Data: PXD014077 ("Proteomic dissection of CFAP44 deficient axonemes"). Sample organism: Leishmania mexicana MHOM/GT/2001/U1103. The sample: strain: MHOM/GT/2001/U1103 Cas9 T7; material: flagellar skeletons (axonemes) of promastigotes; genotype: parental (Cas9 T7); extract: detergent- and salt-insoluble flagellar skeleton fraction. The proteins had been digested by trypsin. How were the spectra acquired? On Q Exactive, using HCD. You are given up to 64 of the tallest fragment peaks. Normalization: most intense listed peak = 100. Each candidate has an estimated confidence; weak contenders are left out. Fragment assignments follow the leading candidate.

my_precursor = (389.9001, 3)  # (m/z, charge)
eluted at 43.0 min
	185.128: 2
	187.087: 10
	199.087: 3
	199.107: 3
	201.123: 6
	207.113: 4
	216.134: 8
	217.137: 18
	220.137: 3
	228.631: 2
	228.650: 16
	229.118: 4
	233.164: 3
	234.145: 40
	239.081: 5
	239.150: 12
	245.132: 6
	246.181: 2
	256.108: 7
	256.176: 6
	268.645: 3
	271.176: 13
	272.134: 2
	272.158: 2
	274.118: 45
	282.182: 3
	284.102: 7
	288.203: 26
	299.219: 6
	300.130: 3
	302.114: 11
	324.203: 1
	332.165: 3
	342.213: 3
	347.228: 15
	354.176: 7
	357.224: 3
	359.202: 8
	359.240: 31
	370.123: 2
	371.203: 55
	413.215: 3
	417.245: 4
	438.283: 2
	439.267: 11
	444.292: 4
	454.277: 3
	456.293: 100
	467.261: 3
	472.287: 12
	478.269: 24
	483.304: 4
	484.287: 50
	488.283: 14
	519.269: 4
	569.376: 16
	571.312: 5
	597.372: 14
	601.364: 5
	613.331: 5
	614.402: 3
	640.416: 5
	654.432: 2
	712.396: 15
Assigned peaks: 288.203 [y2 +LR]; 359.240 [y3 +A]; 456.293 [y4 +P]; 228.650 [y4²⁺]; 256.176 [b2 +VR]; 371.203 [b3 +D]; 484.287 [b4 +L]; 597.372 [b5 +L]; 712.396 [b6 +D]; 271.176 [y2-NH3]; 342.213 [y3-NH3]; 438.283 [y4-H2O]; 439.267 [y4-NH3]; 220.137 [y4-NH3²⁺]; 239.150 [b2-NH3]; 354.176 [b3-NH3]; 467.261 [b4-NH3]; 488.283 [b9-H2O²⁺]; 569.376 [a5]; 185.128 [int(AL)]; 201.123 [int(DL-CO)]; 229.118 [int(DL)]; 272.134 [int(RD)]; 282.182 [int(PAL)]
Call: VRDLLDPALR [confident, 99%]
Modifications: none
Molecular formula: C51H90N16O15
Backbone bonds with an ion: 7 of 9
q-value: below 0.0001
From protein: Kinesin-like protein (LMXM_23_0560, E9AW71)
Location: 162-171
Order not fixed by the main ion series: V1-R2, L9-R10
Probable co-eluting peptide: TTRLPLAELR (3+), giving 359.202 [b3]; 417.245 [y3]; 472.287 [b4]; 601.364 [y5]